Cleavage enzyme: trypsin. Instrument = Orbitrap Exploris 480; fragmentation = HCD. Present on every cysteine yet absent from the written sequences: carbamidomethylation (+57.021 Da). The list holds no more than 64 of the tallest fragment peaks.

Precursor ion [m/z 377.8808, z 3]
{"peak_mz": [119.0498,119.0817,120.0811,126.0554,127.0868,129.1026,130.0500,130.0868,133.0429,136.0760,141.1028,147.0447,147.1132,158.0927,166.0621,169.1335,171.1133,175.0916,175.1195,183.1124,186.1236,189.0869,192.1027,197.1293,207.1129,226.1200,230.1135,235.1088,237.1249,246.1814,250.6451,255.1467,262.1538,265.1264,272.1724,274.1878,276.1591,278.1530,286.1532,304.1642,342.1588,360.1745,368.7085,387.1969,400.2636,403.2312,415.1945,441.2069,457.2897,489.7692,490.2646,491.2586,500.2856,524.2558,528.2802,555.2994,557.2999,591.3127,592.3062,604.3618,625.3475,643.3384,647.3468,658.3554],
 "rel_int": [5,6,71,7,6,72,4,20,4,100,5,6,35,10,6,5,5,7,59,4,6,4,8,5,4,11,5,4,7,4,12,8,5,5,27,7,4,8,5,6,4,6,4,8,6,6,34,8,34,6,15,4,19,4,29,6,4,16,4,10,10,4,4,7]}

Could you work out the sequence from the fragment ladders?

The precursor m/z of 377.8808 at charge 3+ translates to a neutral mass of 1130.621 Da.

y ions read from the C-terminal end; the starting point is water plus a proton (19.018):
y1 175.1195: +156.1017 = R
y2 272.1724: +97.0529 = P
y3 400.2636: +128.0912 = K
y4 457.2897: +57.0261 = G
y5 604.3618: +147.0721 = F
Whole peptide (MH+) minus the last y ion: 527.27 = residues left unassigned

With a proton (1.007) as the starting point, the b ladder from the N-terminus reads:
b2 286.1532: +285.1459 = possibly E + R, or V + W (order not shown)
b3 415.1945: +129.0413 = E
b4 528.2802: +113.0857 = L/I

Partial sequence: [gap 285.1459]ELFGKPR. I and L are not distinguished.

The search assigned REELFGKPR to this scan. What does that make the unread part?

The gap of 285.1459 is RE, calculated 285.144.
The peptide's calculated mass is 1130.620 Da.

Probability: 99%
Identified fragments: 175.1195 is y1, 272.1724 is y2, 400.2636 is y3, 457.2897 is y4, 604.3618 is y5, 286.1532 is b2, 415.1945 is b3, 528.2802 is b4, 158.0927 is y1-17, 255.1467 is y2-17, 387.1969 is a3, 500.2856 is a4, 120.0811 is imm F